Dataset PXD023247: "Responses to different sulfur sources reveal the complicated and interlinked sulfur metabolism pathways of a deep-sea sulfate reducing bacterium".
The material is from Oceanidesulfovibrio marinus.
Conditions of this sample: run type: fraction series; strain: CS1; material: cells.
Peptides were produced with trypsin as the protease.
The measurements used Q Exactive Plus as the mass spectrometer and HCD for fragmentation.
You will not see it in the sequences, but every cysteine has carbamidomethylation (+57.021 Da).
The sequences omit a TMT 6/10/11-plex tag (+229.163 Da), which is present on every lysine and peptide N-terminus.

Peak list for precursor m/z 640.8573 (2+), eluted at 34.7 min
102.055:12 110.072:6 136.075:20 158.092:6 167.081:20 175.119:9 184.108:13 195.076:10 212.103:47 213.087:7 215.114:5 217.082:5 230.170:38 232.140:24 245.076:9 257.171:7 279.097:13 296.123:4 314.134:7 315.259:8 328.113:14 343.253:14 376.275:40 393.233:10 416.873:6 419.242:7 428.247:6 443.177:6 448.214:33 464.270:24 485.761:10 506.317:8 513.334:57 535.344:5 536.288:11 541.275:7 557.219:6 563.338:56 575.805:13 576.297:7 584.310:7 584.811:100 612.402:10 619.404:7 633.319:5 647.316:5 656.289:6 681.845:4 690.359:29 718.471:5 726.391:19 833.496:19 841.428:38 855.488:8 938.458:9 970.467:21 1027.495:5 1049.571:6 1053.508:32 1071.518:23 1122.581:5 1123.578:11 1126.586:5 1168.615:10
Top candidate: LYLVDSEGR [secure]
Mods: only the fixed ones | Chemical formula: C54[13C]4H94N13[15N]O18 | Calculated monoisotopic mass: 1279.6975 Da | Cleavages seen: 7 of 8 | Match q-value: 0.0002 | Precursor neutral mass: 1279.700 Da
Assigned peaks: y1 = 175.119, y2 = 232.140, y4 = 448.214, y8 = 938.458, b1 = 343.253, b2 = 506.317, b3 = 619.404, b4 = 718.471, b5 = 833.496, b7 = 1049.571, y1-NH3 = 158.092, y2-NH3 = 215.114, a1 = 315.259, imm. E = 102.055, imm. Y = 136.075, whole tag = 230.170
Probable second peptide in the scan: YAVYDETIPNPTDENVHK [z=4] - y1 = 376.275, b2 = 464.270, y2 = 513.334, b3 = 563.338, y3 = 612.402, b5 = 841.428, y5 = 855.488, b6 = 970.467, b7 = 1071.518, y8 = 1168.615